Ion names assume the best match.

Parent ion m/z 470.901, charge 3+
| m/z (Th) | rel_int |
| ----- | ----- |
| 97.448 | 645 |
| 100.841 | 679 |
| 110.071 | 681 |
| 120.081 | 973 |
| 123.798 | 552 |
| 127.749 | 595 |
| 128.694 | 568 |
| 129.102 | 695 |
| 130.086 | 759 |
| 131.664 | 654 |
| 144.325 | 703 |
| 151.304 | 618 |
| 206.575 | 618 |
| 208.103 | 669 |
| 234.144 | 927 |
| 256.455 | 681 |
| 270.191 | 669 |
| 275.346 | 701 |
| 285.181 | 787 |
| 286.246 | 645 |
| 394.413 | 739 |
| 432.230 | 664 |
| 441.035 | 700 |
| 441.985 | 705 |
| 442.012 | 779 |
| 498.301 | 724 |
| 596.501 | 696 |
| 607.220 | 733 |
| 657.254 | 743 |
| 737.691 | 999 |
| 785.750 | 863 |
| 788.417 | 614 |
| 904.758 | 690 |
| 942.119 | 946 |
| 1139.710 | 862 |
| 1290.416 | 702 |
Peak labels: 234.144 y2 | 270.191 b2 | 498.301 b4 | 129.102 y1-H2O | 130.086 y1-NH3 | 120.081 imm(F)
Leading candidate: RLLDDDQSSFSK
Reliability: probable
Molecular formula: C59H95N17O23
Calculated mass: 1409.6787 Da
Intensity explained: 18%
Backbone bonds with an ion: 3 of 11
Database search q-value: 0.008
Organism: Sparus aurata

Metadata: Sample species: Sparus aurata. Experimental condition: material: skin mucus; treatment: hypoxia. Proteins were digested with trypsin. The instrument used was Q Exactive.